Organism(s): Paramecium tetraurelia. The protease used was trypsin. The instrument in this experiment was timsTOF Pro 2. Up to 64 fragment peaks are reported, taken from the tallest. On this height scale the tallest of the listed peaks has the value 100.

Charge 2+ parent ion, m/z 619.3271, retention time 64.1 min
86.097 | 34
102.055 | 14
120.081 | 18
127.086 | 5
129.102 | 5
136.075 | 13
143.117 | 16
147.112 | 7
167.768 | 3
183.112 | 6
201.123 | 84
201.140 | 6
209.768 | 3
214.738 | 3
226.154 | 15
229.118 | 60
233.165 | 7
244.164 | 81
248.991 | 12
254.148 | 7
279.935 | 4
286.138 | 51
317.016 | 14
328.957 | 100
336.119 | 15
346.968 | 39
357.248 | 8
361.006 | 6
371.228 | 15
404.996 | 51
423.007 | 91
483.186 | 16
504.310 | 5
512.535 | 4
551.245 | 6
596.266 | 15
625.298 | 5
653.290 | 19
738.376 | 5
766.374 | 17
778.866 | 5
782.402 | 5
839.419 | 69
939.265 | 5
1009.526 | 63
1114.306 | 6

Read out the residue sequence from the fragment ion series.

Converting the precursor at m/z 619.3271 (2+) to neutral mass gives 1236.640 Da.

y fragments, read from the C-terminus, starting with one water and one proton (19.018):
y1 147.112: +128.094 = K
y2 244.164: +97.052 = P
y3 357.248: +113.084 = L/I
y4 504.310: +147.062 = F
y6 782.402: +278.092 = tentatively D + Y, or F + M, or M + M(+15.99), order unknown
y7 839.419: +57.017 = G
y9 1009.526: +170.107 = tentatively A + V, or G + L/I, order unknown
From the last y ion to the intact peptide (MH+): 228.12 = tentatively D + L/I, or E + V, order unknown

The b ions, taken from the N-terminus, build up from a proton (1.007):
b2 229.118: +228.111 = tentatively D + L/I, or E + V, or M + P, order unknown
b3 286.138: +57.020 = G

Joining the ladders at b 286.138 and y 839.419: 113.10 = L/I

Sequence with mass gaps: (228.111 Da)GLG(278.092 Da)FLPK. Mass does not tell L from I, so L stands for either.

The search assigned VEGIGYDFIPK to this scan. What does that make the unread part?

228.111 Da is VE, whose residues add up to 228.111.
278.092 Da is YD, whose residues add up to 278.090.
The whole peptide comes to 1236.639 Da, against 1236.640 measured.

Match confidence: 0.99
Identified fragments:
y1	147.112
y2	244.164
y3	357.248
y4	504.310
y6	782.402
y7	839.419
y9	1009.526
b2	229.118
b3	286.138
y1-H2O	129.102
y2-H2O	226.154
a2	201.123
GYD internal	336.119
GYDF internal	483.186
immonium L/I	86.097
immonium E	102.055
immonium F	120.081
immonium Y	136.075